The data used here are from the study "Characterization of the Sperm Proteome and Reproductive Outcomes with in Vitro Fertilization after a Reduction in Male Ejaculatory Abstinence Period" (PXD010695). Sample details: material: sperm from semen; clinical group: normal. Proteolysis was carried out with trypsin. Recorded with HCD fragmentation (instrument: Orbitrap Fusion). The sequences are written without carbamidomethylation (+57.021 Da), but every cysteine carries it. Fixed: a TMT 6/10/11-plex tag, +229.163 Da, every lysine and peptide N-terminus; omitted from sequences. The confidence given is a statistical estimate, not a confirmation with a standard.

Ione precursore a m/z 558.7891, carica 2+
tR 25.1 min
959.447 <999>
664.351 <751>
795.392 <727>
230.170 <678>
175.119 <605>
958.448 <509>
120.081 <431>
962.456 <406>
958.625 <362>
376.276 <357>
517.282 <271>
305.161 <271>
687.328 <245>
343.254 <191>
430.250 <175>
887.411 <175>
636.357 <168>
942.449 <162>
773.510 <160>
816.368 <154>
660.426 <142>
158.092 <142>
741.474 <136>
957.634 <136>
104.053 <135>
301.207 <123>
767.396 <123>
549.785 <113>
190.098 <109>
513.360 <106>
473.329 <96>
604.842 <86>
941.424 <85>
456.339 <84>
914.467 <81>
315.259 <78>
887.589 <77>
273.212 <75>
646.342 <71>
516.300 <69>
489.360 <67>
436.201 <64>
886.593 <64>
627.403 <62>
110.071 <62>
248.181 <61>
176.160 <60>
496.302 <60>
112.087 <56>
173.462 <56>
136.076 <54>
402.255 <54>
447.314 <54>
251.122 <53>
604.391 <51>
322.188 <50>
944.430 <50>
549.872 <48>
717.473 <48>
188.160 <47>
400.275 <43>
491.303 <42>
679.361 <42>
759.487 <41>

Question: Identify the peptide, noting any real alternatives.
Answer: {"AESFMFR": "99%"}

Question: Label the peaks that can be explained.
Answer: 175.12: y1 | 322.19: y2 | 687.33: y5 | 816.37: y6 | 301.21: b1 | 430.25: b2 | 517.28: b3 | 664.35: b4 | 795.39: b5 | 158.09: y1-NH3 | 305.16: y2-NH3 | 436.20: y3-NH3 | 646.34: b4-H2O | 273.21: a1 | 402.26: a2 | 636.36: a4 | 767.40: a5 | 549.79: prec-H2O^2 | 104.05: imm M | 112.09: imm R-NH3 | 120.08: imm F | 230.17: intact tag

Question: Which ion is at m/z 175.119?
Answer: m/z 175.119 is due to y1, that is, the last residue (R), charge 1+.

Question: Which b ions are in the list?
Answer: b1, b2, b3, b4 and b5.